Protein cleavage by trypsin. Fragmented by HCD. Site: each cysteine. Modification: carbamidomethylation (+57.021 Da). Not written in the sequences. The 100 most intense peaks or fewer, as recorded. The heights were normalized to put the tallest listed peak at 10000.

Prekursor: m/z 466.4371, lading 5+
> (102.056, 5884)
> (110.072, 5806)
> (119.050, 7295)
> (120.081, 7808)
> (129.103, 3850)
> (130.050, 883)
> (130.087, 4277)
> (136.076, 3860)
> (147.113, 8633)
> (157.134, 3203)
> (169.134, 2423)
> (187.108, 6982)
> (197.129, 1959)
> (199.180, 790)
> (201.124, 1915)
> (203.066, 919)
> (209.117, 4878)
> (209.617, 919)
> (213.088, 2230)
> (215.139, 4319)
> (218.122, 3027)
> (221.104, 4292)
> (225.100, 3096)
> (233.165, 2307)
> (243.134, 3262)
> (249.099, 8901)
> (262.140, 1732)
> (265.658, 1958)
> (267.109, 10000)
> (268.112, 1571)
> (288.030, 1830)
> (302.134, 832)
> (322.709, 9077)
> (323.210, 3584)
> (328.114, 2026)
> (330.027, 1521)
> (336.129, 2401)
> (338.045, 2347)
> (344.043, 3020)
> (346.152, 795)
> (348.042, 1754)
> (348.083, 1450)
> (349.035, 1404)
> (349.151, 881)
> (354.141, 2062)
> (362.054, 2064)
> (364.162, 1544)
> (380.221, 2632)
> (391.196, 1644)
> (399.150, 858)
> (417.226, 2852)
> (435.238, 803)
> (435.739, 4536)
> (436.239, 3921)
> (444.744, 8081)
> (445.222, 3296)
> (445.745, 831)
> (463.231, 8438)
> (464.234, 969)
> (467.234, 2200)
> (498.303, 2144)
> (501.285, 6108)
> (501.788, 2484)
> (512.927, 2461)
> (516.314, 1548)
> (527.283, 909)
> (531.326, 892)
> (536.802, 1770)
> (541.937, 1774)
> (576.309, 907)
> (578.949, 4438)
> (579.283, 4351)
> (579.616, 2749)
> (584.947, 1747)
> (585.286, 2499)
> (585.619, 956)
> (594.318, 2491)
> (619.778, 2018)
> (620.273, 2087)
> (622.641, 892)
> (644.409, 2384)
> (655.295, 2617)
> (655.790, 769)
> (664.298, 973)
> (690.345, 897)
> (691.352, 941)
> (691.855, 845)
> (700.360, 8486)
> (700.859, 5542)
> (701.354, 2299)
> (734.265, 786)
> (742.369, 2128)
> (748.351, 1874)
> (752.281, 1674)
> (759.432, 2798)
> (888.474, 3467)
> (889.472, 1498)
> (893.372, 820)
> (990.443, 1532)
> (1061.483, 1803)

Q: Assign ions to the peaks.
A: 147.11 y1, 262.14 y2, 531.33 y4, 644.41 y5, 322.71 y5(2+), 759.43 y6, 380.22 y6(2+), 888.47 y7, 444.74 y7(2+), 501.29 y8(2+), 536.80 y9(2+), 594.32 y10(2+), 700.36 y12(2+), 512.93 y13(3+), 541.94 y14(3+), 584.95 y15(3+), 622.64 y16(3+), 267.11 b2, 364.16 b3, 463.23 b4, 576.31 b5, 664.30 b12(2+), 129.10 y1-H2O, 130.09 y1-NH3, 435.74 y7-H2O(2+), 691.35 y12-H2O(2+), 249.10 b2-H2O, 346.15 b3-H2O, 445.22 b4-H2O, 619.78 b11-H2O(2+), 620.27 b11-NH3(2+), 655.30 b12-H2O(2+), 102.06 a1, 435.24 a4, 169.13 int(PV-CO), 197.13 int(PV), 213.09 int(PD), 215.14 int(IE-CO), 225.10 int(SH), 243.13 int(IE), 328.11 int(PDN(+0.98)), 336.13 int(ESH-H2O), 354.14 int(ESH), 399.15 int(PDN(+0.98)A), 498.30 int(DLRL), 110.07 H immonium, 268.11 b2 M+1, 323.21 y5(2+) M+1, 436.24 y7-H2O(2+) M+1, 464.23 b4 M+1, 501.79 y8(2+) M+1, 585.29 y15(3+) M+1, 585.62 y15(3+) M+2, 691.86 y12-H2O(2+) M+1, 700.86 y12(2+) M+1, 889.47 y7 M+1

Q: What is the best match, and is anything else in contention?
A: EHPVIESHPDN(+0.98)ALEDLRLDK
Est. probability: 99%

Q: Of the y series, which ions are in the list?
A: y1, y2, y4, y5, y6, y7, y8, y9, y10, y12, y13, y14, y15 and y16.